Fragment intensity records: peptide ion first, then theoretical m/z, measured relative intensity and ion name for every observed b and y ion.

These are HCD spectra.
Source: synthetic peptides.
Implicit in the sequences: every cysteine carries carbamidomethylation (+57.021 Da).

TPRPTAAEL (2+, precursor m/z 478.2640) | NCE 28
132.102 430 y1
199.108 10 b2
261.145 70 y2
312.677 50 b6^2
332.182 10 y3
348.195 150 b7^2
355.209 40 b3
412.717 150 b8^2
553.309 60 b5
601.319 10 y6
624.346 450 b6
695.383 999 b7
824.426 929 b8
854.473 10 y8

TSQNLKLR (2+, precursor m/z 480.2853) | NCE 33
175.119 829 y1
189.087 320 b2
288.203 390 y2
322.216 70 y5^2
386.245 270 y6^2
416.298 549 y3
429.761 889 y7^2
431.188 80 b4
529.382 420 y4
544.273 70 b5
643.425 999 y5
771.484 519 y6
858.516 150 y7

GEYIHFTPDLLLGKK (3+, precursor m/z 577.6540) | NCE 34
147.113 150 y1
187.071 330 b2
223.160 40 y4^2
275.208 110 y2
279.702 60 y5^2
332.229 519 y3
336.244 50 y6^2
350.135 160 b3
424.701 20 b7^2
442.284 250 y8^2
445.313 999 y4
463.219 30 b4
492.808 20 y9^2
530.740 40 b9^2
558.397 529 y5
587.282 30 b10^2
600.278 210 b5
634.872 410 y11^2
671.481 290 y6
691.414 50 y12^2
747.346 240 b6
772.945 130 y13^2
786.508 220 y7
848.394 370 b7
883.561 470 y8
984.609 210 y9
1060.473 300 b9
1131.677 190 y10
1173.557 190 b10
1268.736 30 y11
1286.642 40 b11

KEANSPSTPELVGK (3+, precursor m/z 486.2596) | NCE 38
147.113 309 y1
204.134 999 y2
258.145 119 b2
265.632 36 b5^2
303.203 713 y3
321.695 796 y6^2
329.182 143 b3
416.287 511 y4
443.225 155 b4
464.261 48 y9^2
530.257 630 b5
545.329 274 y5
627.310 36 b6
642.382 761 y6
714.342 107 b7
743.430 83 y7
815.389 24 b8
830.462 59 y8

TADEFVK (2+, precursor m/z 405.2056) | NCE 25
147.113 100 y1
173.092 360 b2
246.181 80 y2
288.119 30 b3
354.682 30 y6^2
393.250 80 y3
522.292 120 y4
564.230 10 b5
637.319 999 y5
708.356 440 y6